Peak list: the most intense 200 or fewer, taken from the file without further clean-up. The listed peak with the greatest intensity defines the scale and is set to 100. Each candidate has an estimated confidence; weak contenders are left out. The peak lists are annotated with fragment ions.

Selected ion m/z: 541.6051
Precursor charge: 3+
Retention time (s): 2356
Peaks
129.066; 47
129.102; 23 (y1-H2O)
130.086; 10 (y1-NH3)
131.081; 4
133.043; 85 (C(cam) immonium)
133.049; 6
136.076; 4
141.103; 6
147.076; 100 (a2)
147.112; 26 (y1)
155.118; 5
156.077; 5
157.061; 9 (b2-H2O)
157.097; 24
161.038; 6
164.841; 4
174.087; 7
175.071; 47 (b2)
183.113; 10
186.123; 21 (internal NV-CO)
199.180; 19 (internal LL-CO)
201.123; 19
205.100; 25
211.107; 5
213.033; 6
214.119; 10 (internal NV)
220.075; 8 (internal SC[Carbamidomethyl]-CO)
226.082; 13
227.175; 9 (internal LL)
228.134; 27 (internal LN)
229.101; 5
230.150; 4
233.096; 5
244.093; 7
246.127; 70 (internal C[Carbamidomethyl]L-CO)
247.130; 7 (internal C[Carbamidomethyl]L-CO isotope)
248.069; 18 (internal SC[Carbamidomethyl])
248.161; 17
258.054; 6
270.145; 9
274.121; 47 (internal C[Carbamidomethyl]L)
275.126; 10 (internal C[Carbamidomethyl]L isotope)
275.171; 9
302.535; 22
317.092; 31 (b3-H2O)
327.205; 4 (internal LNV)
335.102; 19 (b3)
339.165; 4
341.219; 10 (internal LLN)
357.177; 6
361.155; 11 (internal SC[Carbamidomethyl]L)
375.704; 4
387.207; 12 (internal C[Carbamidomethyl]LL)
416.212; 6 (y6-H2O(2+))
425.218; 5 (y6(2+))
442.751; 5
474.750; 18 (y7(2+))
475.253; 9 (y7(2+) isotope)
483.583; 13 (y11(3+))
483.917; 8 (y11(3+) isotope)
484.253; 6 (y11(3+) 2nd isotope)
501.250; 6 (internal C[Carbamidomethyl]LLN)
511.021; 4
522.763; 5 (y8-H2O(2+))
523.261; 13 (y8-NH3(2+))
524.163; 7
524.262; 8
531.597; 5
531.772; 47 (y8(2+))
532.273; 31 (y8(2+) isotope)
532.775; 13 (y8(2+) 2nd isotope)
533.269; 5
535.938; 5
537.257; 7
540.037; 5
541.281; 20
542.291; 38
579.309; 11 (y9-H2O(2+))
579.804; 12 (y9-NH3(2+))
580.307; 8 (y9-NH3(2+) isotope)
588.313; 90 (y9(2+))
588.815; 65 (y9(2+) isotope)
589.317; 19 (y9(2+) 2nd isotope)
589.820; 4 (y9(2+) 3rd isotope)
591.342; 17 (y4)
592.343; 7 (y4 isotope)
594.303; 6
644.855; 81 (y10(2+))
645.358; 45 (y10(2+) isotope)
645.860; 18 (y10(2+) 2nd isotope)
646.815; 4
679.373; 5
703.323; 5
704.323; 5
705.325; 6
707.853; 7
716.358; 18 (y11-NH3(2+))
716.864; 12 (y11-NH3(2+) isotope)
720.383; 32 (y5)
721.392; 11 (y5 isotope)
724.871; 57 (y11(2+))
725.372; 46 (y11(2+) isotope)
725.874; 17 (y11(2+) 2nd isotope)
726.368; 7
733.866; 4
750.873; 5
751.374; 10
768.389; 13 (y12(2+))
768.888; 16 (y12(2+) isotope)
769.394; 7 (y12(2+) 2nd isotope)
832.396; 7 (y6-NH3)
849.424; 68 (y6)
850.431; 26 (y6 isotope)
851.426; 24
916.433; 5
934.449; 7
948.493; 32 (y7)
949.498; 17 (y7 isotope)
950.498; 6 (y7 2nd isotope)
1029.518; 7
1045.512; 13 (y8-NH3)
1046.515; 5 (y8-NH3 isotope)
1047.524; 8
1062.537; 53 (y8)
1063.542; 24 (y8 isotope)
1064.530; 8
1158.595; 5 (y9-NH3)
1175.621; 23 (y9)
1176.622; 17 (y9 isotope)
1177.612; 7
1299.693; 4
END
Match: SSC[Carbamidomethyl]LLNVEEC[Carbamidomethyl]RKK
Estimated confidence: 99%
Modifications: carbamidomethylation on C3 and carbamidomethylation on C10; Monoisotopic mass: 1621.7916 Da; Bonds covered: 10 of 12; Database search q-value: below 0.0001; Protein match: E3 ubiquitin-protein ligase (LOC113507692, A0A7E5WZW1); Location: 254-266; Measured neutral mass: 1621.793 Da

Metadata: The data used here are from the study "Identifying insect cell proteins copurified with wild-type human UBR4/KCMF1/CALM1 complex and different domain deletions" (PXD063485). Sample: Trichoplusia ni. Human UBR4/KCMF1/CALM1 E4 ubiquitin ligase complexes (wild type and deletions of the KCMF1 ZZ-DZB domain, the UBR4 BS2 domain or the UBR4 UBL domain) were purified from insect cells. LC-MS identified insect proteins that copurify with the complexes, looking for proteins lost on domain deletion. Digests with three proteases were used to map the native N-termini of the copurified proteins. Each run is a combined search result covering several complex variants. Sample details: strain: High Five cells; material: purified recombinant human UBR4/KCMF1/CALM1 complex with copurified insect proteins; extract: HisTrap affinity and size-exclusion purification. Proteolytic enzyme: trypsin. Note that the data were acquired on Orbitrap Exploris 480 with HCD fragmentation.